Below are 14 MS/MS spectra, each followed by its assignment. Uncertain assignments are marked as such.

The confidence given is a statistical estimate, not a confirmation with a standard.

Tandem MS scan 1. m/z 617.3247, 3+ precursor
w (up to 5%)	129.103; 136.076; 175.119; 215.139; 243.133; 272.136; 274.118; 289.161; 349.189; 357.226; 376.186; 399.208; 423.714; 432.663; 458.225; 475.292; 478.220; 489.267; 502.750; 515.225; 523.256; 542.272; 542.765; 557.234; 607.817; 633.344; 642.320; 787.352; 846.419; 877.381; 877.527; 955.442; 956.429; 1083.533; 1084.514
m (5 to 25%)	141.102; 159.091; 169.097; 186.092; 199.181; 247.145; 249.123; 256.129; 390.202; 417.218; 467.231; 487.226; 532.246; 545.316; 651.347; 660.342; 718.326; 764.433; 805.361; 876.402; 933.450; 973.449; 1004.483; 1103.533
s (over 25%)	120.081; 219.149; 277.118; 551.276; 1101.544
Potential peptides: none found

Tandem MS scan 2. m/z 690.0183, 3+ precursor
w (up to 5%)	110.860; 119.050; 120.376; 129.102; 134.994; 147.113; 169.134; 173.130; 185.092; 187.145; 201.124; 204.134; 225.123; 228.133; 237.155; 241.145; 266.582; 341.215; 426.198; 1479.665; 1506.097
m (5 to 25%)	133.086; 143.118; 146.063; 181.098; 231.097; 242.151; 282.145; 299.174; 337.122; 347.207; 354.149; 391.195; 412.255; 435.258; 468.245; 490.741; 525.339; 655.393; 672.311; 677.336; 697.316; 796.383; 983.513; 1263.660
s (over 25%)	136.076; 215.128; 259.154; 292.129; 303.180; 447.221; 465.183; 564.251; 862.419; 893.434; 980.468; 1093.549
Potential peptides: {"(+42.01)-MYQVIQGIISPVNDTYGK": "99%"}
Modified residues: acetylation on the N-terminus
Precursor error: -0.8 ppm
Bond coverage: 14 of 17
Protein: Nicotinamide/nicotinic acid mononucleotide adenylyltransferase 3 (NMNAT3, Q96T66)
Organism: Homo sapiens
Identified fragments:
- y1, 147.113
- y2, 204.134
- y4, 468.245
- y6, 697.316
- y7, 796.383
- y8, 893.434
- y8^2, 447.221
- y9, 980.468
- y9^2, 490.741
- y10, 1093.549
- y12, 1263.660
- b2, 337.122
- b3, 465.183
- b4, 564.251
- b5, 677.336
- b7, 862.419
- y1-H2O, 129.102
- a1, 146.063
- IS-CO internal, 173.130
- SP internal, 185.092
- IS internal, 201.124
- QV internal, 228.133
- IQ internal, 242.151
- YQ internal, 292.129
- IQG internal, 299.174
- IQGI internal, 412.255
- PVND internal, 426.198
- imm(Y), 136.076

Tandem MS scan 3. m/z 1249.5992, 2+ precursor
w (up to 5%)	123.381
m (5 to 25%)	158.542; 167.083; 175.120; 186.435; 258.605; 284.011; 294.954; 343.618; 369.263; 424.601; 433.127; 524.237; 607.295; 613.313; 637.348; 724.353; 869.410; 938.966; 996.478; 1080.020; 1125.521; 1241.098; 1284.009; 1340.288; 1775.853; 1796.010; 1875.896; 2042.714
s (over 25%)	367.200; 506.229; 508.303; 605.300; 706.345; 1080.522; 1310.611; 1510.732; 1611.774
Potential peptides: {"(-17.03)-QVEPSVTYTSLGQETEEEPHVR": "99%"}
Modified residues: cyclisation to pyroglutamate on the N-terminus
Precursor error: +9.2 ppm
Bond coverage: 12 of 21
Protein: Solute carrier family 35 member F1 (SLC35F1, Q5T1Q4)
Organism: Homo sapiens
Identified fragments:
- y1, 175.120
- y4, 508.303
- y5, 637.348
- y8, 996.478
- y9, 1125.521
- y11, 1310.611
- y13, 1510.732
- y14, 1611.774
- y16, 1875.896
- y19^2, 1080.020
- b5, 524.237
- b7, 724.353
- b5-H2O, 506.229
- b6-H2O, 605.300
- b7-H2O, 706.345
- b8-H2O, 869.410
- precursor-NH3^2, 1241.098

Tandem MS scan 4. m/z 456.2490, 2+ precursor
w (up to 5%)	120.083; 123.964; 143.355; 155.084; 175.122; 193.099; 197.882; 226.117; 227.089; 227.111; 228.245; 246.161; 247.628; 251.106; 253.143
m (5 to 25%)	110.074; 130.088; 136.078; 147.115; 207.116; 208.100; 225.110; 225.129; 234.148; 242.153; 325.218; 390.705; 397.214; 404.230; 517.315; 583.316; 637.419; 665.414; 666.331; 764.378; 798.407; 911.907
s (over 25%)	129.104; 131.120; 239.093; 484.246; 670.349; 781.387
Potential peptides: {"IQSVSYSK": "99%"}
Modified residues: none
Precursor error: +8.2 ppm
Bond coverage: 7 of 7
Protein: P2Y purinoceptor 14 (P2RY14, Q15391)
Organism: Homo sapiens
Identified fragments:
- y1, 147.115
- y2, 234.148
- y3, 397.214
- y4, 484.246
- y5, 583.316
- y6, 670.349
- y7, 798.407
- b2, 242.153
- y1-H2O, 129.104
- y1-NH3, 130.088
- y7-NH3, 781.387
- y7-H2O^2, 390.705
- b2-NH3, 225.129
- SY internal, 251.106
- imm(Y), 136.078

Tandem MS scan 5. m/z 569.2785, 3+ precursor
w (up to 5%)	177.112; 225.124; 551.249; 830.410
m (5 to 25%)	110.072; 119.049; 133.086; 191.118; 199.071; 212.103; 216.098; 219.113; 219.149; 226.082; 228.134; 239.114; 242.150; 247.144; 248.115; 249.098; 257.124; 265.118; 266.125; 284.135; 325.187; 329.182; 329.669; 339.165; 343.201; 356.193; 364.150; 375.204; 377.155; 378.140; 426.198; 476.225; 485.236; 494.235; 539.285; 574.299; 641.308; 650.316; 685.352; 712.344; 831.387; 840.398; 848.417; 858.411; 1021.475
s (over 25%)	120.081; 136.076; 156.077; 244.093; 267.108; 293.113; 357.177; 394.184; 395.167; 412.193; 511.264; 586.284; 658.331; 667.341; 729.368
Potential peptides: {"NELQTVYEAFVQQH": "99%"}
Modified residues: none
Precursor error: +1.7 ppm
Bond coverage: 12 of 13
Protein: Microtubule-associated tumor suppressor 1 (MTUS1, Q9ULD2)
Organism: Homo sapiens
Identified fragments:
- y1, 156.077
- y2, 284.135
- y3, 412.193
- y4, 511.264
- y5, 658.331
- y5^2, 329.669
- y6, 729.368
- y7, 858.411
- y8, 1021.475
- b2, 244.093
- b3, 357.177
- b4, 485.236
- b5, 586.284
- b6, 685.352
- b7, 848.417
- y2-H2O, 266.125
- y2-NH3, 267.108
- y3-H2O, 394.184
- y3-NH3, 395.167
- y4-NH3, 494.235
- y5-NH3, 641.308
- y6-NH3, 712.344
- y7-H2O, 840.398
- b2-H2O, 226.082
- b3-H2O, 339.165
- b6-H2O, 667.341
- b7-H2O, 830.410
- b7-NH3, 831.387
- a2, 216.098
- a3, 329.182
- AF-CO internal, 191.118
- AF internal, 219.113
- FV-CO internal, 219.149
- VQ internal, 228.134
- LQ internal, 242.150
- FV internal, 247.144
- QQ internal, 257.124
- YE-CO internal, 265.118
- YE internal, 293.113
- LQT-H2O internal, 325.187
- LQT internal, 343.201
- VQQ internal, 356.193
- YEA internal, 364.150
- FVQ internal, 375.204
- imm(H), 110.072
- imm(F), 120.081
- imm(Y), 136.076

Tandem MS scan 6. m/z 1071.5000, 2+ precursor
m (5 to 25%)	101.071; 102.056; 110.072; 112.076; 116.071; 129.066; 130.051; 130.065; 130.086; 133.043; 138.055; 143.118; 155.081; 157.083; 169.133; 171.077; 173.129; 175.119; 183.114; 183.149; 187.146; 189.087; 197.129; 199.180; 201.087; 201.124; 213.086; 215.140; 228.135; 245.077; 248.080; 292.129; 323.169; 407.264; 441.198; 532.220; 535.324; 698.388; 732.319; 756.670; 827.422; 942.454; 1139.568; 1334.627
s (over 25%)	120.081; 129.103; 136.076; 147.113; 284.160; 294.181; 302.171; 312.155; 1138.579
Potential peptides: {"STIIDDEDNPVDEYQIFK picked at isotope +1": "90%"}
Modified residues: none
Bond coverage: 10 of 17
Protein: Importin-7 (IPO7, O95373)
Organism: Homo sapiens
Identified fragments:
- y1, 147.113
- y2, 294.181
- y3, 407.264
- y4, 535.324
- y5, 698.388
- y6, 827.422
- y7, 942.454
- y9, 1138.579
- b2, 189.087
- b3, 302.171
- y1-H2O, 129.103
- y1-NH3, 130.086
- b2-H2O, 171.077
- b3-H2O, 284.160
- PV-CO internal, 169.133
- TI-CO internal, 187.146
- PV internal, 197.129
- TI internal, 215.140
- DE internal, 245.077
- YQ internal, 292.129
- PVD internal, 312.155
- PVDE internal, 441.198
- PVDEYQ internal, 732.319
- imm(Q), 101.071
- imm(E), 102.056
- imm(F), 120.081
- imm(Y), 136.076

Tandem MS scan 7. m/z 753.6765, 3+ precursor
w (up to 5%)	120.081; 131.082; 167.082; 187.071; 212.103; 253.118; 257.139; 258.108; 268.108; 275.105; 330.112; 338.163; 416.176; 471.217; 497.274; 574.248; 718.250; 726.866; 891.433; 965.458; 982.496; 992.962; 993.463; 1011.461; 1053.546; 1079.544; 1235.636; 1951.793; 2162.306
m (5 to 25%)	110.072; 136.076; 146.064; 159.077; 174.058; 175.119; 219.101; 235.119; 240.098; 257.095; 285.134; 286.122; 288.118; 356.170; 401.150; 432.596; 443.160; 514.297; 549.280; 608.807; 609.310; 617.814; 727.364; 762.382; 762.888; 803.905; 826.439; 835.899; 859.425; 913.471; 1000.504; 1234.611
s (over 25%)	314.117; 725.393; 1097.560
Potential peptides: {"(+42.01)-MTGEQM(+15.99)AAFHPSSTPNPLER": "99%"}
Modified residues: acetylation on the N-terminus and oxidation on M6
Precursor error: -0.9 ppm
Bond coverage: 13 of 19
Protein: Rho GTPase-activating protein 25 (ARHGAP25, P42331)
Organism: Homo sapiens
Identified fragments:
- y1, 175.119
- y4, 514.297
- y6, 725.393
- y7, 826.439
- y8, 913.471
- y9, 1000.504
- y10, 1097.560
- y10^2, 549.280
- y11, 1234.611
- y11^2, 617.814
- y13^2, 726.866
- y14^2, 762.382
- y15^2, 835.899
- y18^2, 992.962
- b1, 174.058
- b2, 275.105
- y4-NH3, 497.274
- y9-H2O, 982.496
- y10-H2O, 1079.544
- y11-H2O^2, 608.807
- y15-CH4SO^2, 803.905
- b2-H2O, 257.095
- b3-H2O, 314.117
- b4-H2O, 443.160
- b6-H2O, 718.250
- a1, 146.064
- TG-CO internal, 131.082
- TG internal, 159.077
- GE internal, 187.071
- PN internal, 212.103
- HP internal, 235.119
- EQ-H2O internal, 240.098
- FH-CO internal, 257.139
- EQ internal, 258.108
- FH internal, 285.134
- TGE internal, 288.118
- AFH internal, 356.170
- TGEQ internal, 416.176
- imm(H), 110.072
- imm(F), 120.081
- y11-H2O^2 13C, 609.310
- y14^2 13C, 762.888
- y18^2 13C, 993.463

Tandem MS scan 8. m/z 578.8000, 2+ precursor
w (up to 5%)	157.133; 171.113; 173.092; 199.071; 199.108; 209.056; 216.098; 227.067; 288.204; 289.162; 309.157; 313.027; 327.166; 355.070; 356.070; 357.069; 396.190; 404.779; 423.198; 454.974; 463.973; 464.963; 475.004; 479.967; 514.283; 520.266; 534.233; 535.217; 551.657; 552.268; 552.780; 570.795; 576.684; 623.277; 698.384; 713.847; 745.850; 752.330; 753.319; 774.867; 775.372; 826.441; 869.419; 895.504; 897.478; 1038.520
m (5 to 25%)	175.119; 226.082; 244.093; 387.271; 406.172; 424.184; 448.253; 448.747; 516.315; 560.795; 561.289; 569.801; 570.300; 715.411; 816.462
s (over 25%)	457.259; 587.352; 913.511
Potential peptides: {"Q(+0.98)NPTQAEVLR": "90%", "QN(+0.98)PTQAEVLR": "5%"}
Modified residues: deamidation on Q1
Precursor error: -2.6 ppm
Bond coverage: 9 of 9
Protein: Myosin light chain 3 (MYL3, P08590)
Organism: Homo sapiens
Identified fragments (best match):
- y1, 175.119
- y2, 288.204
- y3, 387.271
- y4, 516.315
- y5, 587.352
- y6, 715.411
- y7, 816.462
- y8, 913.511
- y8^2, 457.259
- y9^2, 514.283
- b2, 244.093
- y6-NH3, 698.384
- y8-H2O, 895.504
- y8-H2O^2, 448.253
- y8-NH3^2, 448.747
- b2-H2O, 226.082
- b2-NH3, 227.067
- b4-H2O, 424.184
- b6-H2O, 623.277
- a2, 216.098
- precursor-H2O^2, 569.801
- PT-CO internal, 171.113
- PT internal, 199.108
- PTQ-H2O internal, 309.157
- PTQ internal, 327.166
- precursor-H2O^2 13C, 570.300

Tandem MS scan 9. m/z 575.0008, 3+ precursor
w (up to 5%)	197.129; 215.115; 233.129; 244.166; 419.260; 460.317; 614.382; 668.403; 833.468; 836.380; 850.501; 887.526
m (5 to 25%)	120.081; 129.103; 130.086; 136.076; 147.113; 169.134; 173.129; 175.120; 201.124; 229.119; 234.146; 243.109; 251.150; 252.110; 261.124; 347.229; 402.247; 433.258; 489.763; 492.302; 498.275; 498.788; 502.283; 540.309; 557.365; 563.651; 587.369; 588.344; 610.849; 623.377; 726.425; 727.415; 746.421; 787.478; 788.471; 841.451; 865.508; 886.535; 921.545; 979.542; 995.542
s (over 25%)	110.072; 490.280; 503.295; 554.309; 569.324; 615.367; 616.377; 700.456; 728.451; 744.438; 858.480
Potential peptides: {"RTLMILHNQITGIGR": "99%"}
Modified residues: none
Precursor error: +4.8 ppm
Bond coverage: 10 of 14
Protein: Podocan (PODN, Q7Z5L7)
Organism: Homo sapiens
Identified fragments:
- y1, 175.120
- y4, 402.247
- y5, 503.295
- y6, 616.377
- y7, 744.438
- y8, 858.480
- y9, 995.542
- y9^2, 498.275
- b4, 502.283
- b5, 615.367
- b6, 728.451
- b7, 865.508
- b7^2, 433.258
- b8^2, 490.280
- b9^2, 554.309
- b10^2, 610.849
- b13^2, 746.421
- y2-NH3, 215.115
- y7-H2O, 726.425
- y7-NH3, 727.415
- y8-NH3, 841.451
- y9-NH3^2, 489.763
- a5, 587.369
- a6, 700.456
- precursor-NH3^3, 569.324
- NQ internal, 243.109
- LH internal, 251.150
- HN internal, 252.110
- imm(H), 110.072

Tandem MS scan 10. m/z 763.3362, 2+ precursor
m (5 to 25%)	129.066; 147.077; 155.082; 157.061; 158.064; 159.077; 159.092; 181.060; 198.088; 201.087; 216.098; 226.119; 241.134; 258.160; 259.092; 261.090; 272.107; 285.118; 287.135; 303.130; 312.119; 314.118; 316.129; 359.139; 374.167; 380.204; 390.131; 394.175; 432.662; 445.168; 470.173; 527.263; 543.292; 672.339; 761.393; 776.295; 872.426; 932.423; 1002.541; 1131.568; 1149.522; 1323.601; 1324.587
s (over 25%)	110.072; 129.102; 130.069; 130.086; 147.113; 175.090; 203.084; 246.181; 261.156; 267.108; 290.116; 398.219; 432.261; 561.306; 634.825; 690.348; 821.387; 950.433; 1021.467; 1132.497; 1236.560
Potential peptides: {"MASSQAEMEEWVK": "99%"}
Modified residues: none
Precursor error: -0.7 ppm
Bond coverage: 11 of 12
Protein: Rho GTPase-activating protein 25 (ARHGAP25, P42331)
Organism: Homo sapiens
Identified fragments:
- y1, 147.113
- y2, 246.181
- y3, 432.261
- y4, 561.306
- y5, 690.348
- y6, 821.387
- y7, 950.433
- y8, 1021.467
- y9, 1149.522
- y10, 1236.560
- y11, 1323.601
- b2, 203.084
- b3, 290.116
- y1-H2O, 129.102
- y1-NH3, 130.086
- y4-H2O, 543.292
- y5-H2O, 672.339
- y7-H2O, 932.423
- y9-NH3, 1132.497
- b3-H2O, 272.107
- b4-H2O, 359.139
- a2, 175.090
- AS internal, 159.077
- SQ-H2O internal, 198.088
- AE internal, 201.087
- SQ internal, 216.098
- EE internal, 259.092
- EM internal, 261.090
- SSQ-H2O internal, 285.118
- SQA internal, 287.135
- SSQ internal, 303.130
- EW internal, 316.129
- ASSQ internal, 374.167
- EME internal, 390.131
- imm(W), 159.092

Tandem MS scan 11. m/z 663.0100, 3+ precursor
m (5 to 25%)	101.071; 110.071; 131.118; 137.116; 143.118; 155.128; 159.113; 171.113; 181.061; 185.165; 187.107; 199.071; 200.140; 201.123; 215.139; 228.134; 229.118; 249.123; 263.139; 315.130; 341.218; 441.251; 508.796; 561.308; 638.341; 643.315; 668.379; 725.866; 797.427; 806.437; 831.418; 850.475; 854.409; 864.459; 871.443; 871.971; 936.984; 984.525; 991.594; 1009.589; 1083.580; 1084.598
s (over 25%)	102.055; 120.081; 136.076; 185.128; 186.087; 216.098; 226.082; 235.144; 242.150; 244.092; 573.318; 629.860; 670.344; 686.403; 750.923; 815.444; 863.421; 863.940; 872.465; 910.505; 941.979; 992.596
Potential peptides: {"(+43.01)-EANEELIEREQLLTEK": "90%"}
Modified residues: carbamylation on the N-terminus
Precursor error: +8.9 ppm
Bond coverage: 7 of 15
Identified fragments:
- y8^2, 508.796
- y9^2, 573.318
- y10^2, 629.860
- y11^2, 686.403
- y12^2, 750.923
- y13^2, 815.444
- y14^2, 872.465
- b2, 244.092
- y13-H2O^2, 806.437
- y14-NH3^2, 863.940
- b2-H2O, 226.082
- a2, 216.098
- ANE internal, 315.130
- imm(Q), 101.071
- imm(E), 102.055

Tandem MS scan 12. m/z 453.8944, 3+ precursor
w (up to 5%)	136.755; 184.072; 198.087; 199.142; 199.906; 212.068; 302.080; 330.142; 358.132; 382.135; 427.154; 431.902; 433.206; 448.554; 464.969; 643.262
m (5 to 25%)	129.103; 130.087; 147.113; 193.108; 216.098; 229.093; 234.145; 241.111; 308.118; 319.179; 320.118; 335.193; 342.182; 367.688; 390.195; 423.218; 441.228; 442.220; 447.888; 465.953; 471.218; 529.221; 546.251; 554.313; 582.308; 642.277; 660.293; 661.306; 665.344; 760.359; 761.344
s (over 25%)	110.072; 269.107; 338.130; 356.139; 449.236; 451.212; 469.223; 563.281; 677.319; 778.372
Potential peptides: {"HMSILTNNNTSK": "99%"}
Modified residues: none
Precursor error: +0.1 ppm
Bond coverage: 10 of 11
Protein: Putative methyltransferase NSUN7 (NSUN7, Q8NE18)
Organism: Homo sapiens
Identified fragments:
- y1, 147.113
- y2, 234.145
- y3, 335.193
- y4, 449.236
- y5, 563.281
- y6, 677.319
- y7, 778.372
- b2, 269.107
- b3, 356.139
- b4, 469.223
- b5, 582.308
- b6^2, 342.182
- y1-H2O, 129.103
- y1-NH3, 130.087
- y5-NH3, 546.251
- y6-NH3, 660.293
- y7-H2O, 760.359
- y7-NH3, 761.344
- b3-H2O, 338.130
- b4-H2O, 451.212
- b6-H2O, 665.344
- b7-H2O^2, 390.195
- a2, 241.111
- a4, 441.228
- a5, 554.313
- precursor-H2O^3, 447.888
- TN-H2O internal, 198.087
- TN internal, 216.098
- NN internal, 229.093
- TNN internal, 330.142
- imm(H), 110.072

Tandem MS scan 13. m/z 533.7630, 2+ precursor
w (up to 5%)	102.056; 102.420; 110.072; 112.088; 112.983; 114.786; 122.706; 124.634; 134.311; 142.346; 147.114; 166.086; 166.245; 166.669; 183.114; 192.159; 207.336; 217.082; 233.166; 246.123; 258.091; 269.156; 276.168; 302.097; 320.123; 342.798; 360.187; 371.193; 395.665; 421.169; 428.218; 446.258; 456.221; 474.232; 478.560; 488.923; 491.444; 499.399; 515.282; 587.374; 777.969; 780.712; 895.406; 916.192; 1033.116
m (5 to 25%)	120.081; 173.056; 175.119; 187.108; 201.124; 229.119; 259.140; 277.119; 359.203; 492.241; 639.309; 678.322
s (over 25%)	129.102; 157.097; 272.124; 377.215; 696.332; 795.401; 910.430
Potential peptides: {"(+43.01)-LDVGFDTTR": "99%"}
Modified residues: carbamylation on the N-terminus
Precursor error: +2.2 ppm
Bond coverage: 8 of 8
Protein: Collagen alpha-3(VI) chain (COL6A3, P12111)
Organism: Homo sapiens
Identified fragments:
- y1, 175.119
- y2, 276.168
- y3, 377.215
- y4, 492.241
- y5, 639.309
- y6, 696.332
- y7, 795.401
- y8, 910.430
- b1, 157.097
- b2, 272.124
- b3, 371.193
- b4, 428.218
- y2-NH3, 259.140
- y3-H2O, 359.203
- y3-NH3, 360.187
- y4-H2O, 474.232
- y6-H2O, 678.322
- a1, 129.102
- DT internal, 217.082
- GFD internal, 320.123
- GFDT internal, 421.169
- imm(R-NH3), 112.088
- imm(F), 120.081

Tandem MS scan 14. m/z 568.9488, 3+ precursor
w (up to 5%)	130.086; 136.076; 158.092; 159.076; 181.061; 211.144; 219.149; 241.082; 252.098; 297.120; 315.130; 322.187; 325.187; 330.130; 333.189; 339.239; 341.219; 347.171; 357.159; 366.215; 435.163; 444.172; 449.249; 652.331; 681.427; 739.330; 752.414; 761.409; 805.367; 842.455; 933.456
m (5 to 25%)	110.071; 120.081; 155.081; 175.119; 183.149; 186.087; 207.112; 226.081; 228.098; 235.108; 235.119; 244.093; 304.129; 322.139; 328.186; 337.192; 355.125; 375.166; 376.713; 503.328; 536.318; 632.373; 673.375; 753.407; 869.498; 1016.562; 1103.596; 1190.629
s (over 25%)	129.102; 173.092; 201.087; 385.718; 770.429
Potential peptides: {"AEENASSFVPHTLFR": "99%"}
Modified residues: none
Precursor error: -1.3 ppm
Bond coverage: 12 of 14
Protein: Stonin-1 (STON1, Q9Y6Q2)
Organism: Homo sapiens
Identified fragments:
- y1, 175.119
- y2, 322.187
- y4, 536.318
- y5, 673.375
- y5^2, 337.192
- y6, 770.429
- y6^2, 385.718
- y7, 869.498
- y8, 1016.562
- y9, 1103.596
- y10, 1190.629
- b2, 201.087
- b3, 330.130
- b4, 444.172
- y1-NH3, 158.092
- y5-H2O^2, 328.186
- y6-H2O, 752.414
- y6-NH3, 753.407
- y6-H2O^2, 376.713
- a2, 173.092
- AS internal, 159.076
- NA internal, 186.087
- SF-CO internal, 207.112
- EN-H2O internal, 226.081
- SF internal, 235.108
- PH internal, 235.119
- EN internal, 244.093
- ENA-H2O internal, 297.120
- SSF-H2O internal, 304.129
- ENA internal, 315.130
- SSF internal, 322.139
- PHTL internal, 449.249
- imm(H), 110.071
- imm(F), 120.081

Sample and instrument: This sample is of Homo sapiens origin. The peptide ions were fragmented by HCD.